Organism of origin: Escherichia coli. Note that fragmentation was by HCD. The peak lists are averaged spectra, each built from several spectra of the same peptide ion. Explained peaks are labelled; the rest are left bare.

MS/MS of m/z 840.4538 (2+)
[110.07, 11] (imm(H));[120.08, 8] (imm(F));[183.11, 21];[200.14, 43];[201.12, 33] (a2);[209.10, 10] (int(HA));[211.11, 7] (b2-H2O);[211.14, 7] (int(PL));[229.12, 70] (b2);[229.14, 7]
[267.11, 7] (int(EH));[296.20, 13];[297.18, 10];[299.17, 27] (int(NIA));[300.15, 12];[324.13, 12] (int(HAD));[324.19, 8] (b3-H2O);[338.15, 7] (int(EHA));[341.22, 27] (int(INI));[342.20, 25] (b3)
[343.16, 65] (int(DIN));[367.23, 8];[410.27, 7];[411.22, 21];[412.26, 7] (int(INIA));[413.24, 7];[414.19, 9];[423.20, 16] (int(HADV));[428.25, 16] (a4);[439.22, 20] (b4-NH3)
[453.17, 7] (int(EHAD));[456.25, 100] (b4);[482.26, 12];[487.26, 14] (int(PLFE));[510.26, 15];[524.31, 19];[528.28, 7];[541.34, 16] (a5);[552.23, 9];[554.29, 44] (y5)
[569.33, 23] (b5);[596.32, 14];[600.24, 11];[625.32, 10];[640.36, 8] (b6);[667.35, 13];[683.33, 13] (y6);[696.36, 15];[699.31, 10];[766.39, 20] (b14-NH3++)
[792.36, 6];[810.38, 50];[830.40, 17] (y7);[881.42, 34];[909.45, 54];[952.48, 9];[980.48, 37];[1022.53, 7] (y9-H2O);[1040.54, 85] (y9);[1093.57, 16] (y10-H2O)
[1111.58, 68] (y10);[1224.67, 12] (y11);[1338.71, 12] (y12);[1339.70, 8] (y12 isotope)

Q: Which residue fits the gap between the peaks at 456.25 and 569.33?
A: Measured gap 113.08 versus residue mass 113.08: a match to leucine or isoleucine (L/I).

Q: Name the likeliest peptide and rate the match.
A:
#1 IDINIAPLFEHADVL, 0.99

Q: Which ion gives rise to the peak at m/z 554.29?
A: The identity of the m/z 554.29 peak is y5: the last 5 residues (HADVL), charge 1+.

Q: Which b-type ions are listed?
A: b2, b3, b4, b5 and b6.